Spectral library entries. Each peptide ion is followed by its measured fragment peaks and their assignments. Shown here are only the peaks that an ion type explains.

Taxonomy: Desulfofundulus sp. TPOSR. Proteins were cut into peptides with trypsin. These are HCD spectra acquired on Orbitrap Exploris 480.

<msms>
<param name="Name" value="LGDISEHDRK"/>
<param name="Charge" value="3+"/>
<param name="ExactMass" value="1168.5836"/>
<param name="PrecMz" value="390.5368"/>
<mzs>110.0722 129.1032 143.1188 145.0622 147.1136 171.1132 173.0572 201.1245 217.0825 229.1192 258.1450 278.1550 286.1411 303.2147 342.6778 373.1747 377.1877 386.1923 418.2424 433.7306 434.2242 442.7351 491.2461 491.7366 500.2475 519.7542 528.7590 538.2747 555.3019 684.3452 771.3779 884.4650</mzs>
<intensities>0.03 0.05 0.05 0.02 0.02 0.07 0.03 0.14 0.02 0.03 0.02 0.06 0.06 0.13 0.04 0.04 0.03 0.27 0.08 0.04 0.03 0.32 0.03 0.02 0.18 0.13 1.00 0.01 0.20 0.15 0.51 0.04</intensities>
<ann>"imm H" "y1-18" "a2" "internal GD-28" "y1" "b2" "internal GD" "internal IS" "internal SE" "internal DI" "a3" "y4^2+" "b3" "y2" "y5^2+" "internal GDIS" "y6-18^2+" "y6^2+" "y3" "y7-18^2+" "y7-17^2+" "y7^2+" "y8-18^2+" "y8-17^2+" "y8^2+" "y9-18^2+" "y9^2+" "y4-17" "y4" "y5" "y6" "y7"</ann>
</msms>
Estimated confidence: secure, 99%

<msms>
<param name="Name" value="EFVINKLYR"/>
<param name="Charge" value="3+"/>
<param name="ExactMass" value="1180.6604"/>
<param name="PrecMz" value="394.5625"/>
<mzs>102.0554 120.0811 175.1197 185.1655 200.1405 213.1604 228.1351 249.1243 259.1115 281.6730 290.1870 338.1845 338.6947 347.2072 356.2307 358.1776 403.7484 444.7769 451.2671 453.2809 579.3624 676.3779 693.4052 806.4872</mzs>
<intensities>0.11 1.00 0.17 0.42 0.06 0.10 0.11 0.18 0.10 0.07 0.17 0.34 0.23 0.64 0.09 0.06 0.73 0.07 0.60 0.40 0.43 0.11 0.93 0.12</intensities>
<ann>"a1" "imm F" "y1" "internal VI-28" "internal IN-28" "internal VI" "internal IN" "a2" "b2-18" "y4-17^2+" "y4^2+" "y2" "y5-17^2+" "y5^2+" "internal INK" "b3-18" "y6^2+" "y7-17^2+" "y3" "y7^2+" "y4" "y5-17" "y5" "y6"</ann>
</msms>
Estimated confidence: secure, 99%

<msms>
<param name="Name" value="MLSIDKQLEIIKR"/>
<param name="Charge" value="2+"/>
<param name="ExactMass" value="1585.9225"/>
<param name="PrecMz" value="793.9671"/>
<mzs>173.1288 175.1198 201.1249 217.1376 245.1331 303.2159 314.1557 332.1663 416.2975 427.2401 514.3374 529.3865 571.8537 628.3952 658.4340 660.3810 662.9138 671.9136 688.3606 728.4510 771.5177 785.4592 899.5712 1027.6655 1142.6947 1255.7706 1342.8184</mzs>
<intensities>0.15 0.68 0.15 0.62 0.43 0.14 0.30 0.34 0.15 0.17 0.27 0.22 0.31 0.14 0.22 0.18 0.13 1.00 0.14 0.28 0.45 0.56 0.75 0.55 0.87 0.20 0.48</intensities>
<ann>"internal LS-28" "y1" "internal LS" "a2" "b2" "y2" "b3-18" "b3" "y3" "b4-18" "y8^2+" "y4" "y9^2+" "y10^2+" "y5" "a6" "y11-18^2+" "y11^2+" "b6" "y12^2+" "y6" "parent-17^2+" "y7" "y8" "y9" "y10" "y11"</ann>
</msms>
Estimated confidence: probable, 90%

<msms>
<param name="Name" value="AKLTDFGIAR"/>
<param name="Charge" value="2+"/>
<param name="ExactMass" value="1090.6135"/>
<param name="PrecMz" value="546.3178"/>
<mzs>120.0809 175.1196 183.1138 200.1402 246.1575 295.2140 313.2247 416.2636 502.2884 510.7974 537.3124 537.8076 563.3355 678.3591 779.4077 874.4794 892.4925</mzs>
<intensities>0.03 0.12 0.04 0.32 0.03 0.10 0.12 0.08 0.03 0.15 0.06 0.04 0.33 0.23 0.72 0.05 1.00</intensities>
<ann>"imm F" "y1" "b2-17" "b2" "y2" "b3-18" "b3" "y4" "y9-17^2+" "y9^2+" "parent-18^2+" "parent-17^2+" "y5" "y6" "y7" "y8-18" "y8"</ann>
</msms>
Estimated confidence: secure, 99%

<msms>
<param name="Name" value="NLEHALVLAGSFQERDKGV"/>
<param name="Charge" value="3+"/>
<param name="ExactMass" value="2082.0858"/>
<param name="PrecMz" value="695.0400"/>
<mzs>101.0714 110.0716 120.0812 157.1342 175.1069 185.1290 200.1400 209.1053 228.1352 267.1094 303.2024 357.1783 445.7610 489.7554 494.2392 533.2706 561.7829 565.2751 574.3311 576.3160 597.3014 619.3315 653.8430 657.0251 660.3521 678.3601 689.0388 689.3652 703.3767 759.9197 760.4201 777.4279 795.4388 831.4343 863.9695 890.5139 890.9556 928.4911 961.5495 978.5052 1065.5378 1087.6016 1122.5581 1193.5967 1306.6846</mzs>
<intensities>0.12 0.33 0.42 0.12 0.16 0.13 0.85 0.16 0.48 0.13 0.12 0.23 0.11 0.21 0.25 0.16 0.39 0.35 0.14 0.39 0.26 0.22 0.30 0.18 0.40 0.55 0.27 0.63 0.58 0.36 0.38 1.00 0.56 0.41 0.80 0.44 0.12 0.61 0.17 0.30 0.21 0.14 0.77 0.53 0.32</intensities>
<ann>"imm Q" "imm H" "imm F" "internal AL-28" "y2" "internal AL" "a2" "internal HA" "b2" "internal EH" "y3" "b3" "b8^2+" "y8^2+" "b4" "y9^2+" "y10^2+" "b5" "y5" "y16^3+" "y11^2+" "y17^3+" "y12^2+" "y18^3+" "b6-18" "b6" "parent-18^3+" "parent-17^3+" "y6" "y14^2+" "y14^2+ isotope" "b7" "y15^2+" "y7" "y16^2+" "b8" "b16^2+" "y17^2+" "b9" "y8" "y9" "b11-18" "y10" "y11" "y12"</ann>
</msms>
Estimated confidence: secure, 99%

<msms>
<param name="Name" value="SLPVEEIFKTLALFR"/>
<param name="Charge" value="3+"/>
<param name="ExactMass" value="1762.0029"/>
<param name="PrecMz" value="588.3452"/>
<mzs>120.0812 169.1344 173.1292 175.1202 197.1302 201.1243 326.1719 372.1785 424.7708 435.2747 455.2150 498.3057 506.3123 521.6393 554.8538 674.8879 675.3751 683.8910 715.3711 720.4446 733.4251 781.9542 848.5412 995.6122 1108.6938</mzs>
<intensities>0.10 0.35 1.00 0.07 0.16 0.23 0.10 0.05 0.06 0.09 0.27 0.06 0.21 0.55 0.06 0.12 0.07 0.40 0.10 0.44 0.25 0.76 0.17 0.35 0.11</intensities>
<ann>"imm F" "internal PV-28" "a2" "y1" "internal PV" "b2" "internal PVE" "internal EEI" "y7^2+" "y3" "internal PVEE" "y8^2+" "y4" "y13^3+" "y9^2+" "y11-18^2+" "y11-17^2+" "y11^2+" "internal PVEEIF" "y6" "y12^2+" "y13^2+" "y7" "y8" "y9"</ann>
</msms>
Estimated confidence: secure, 99%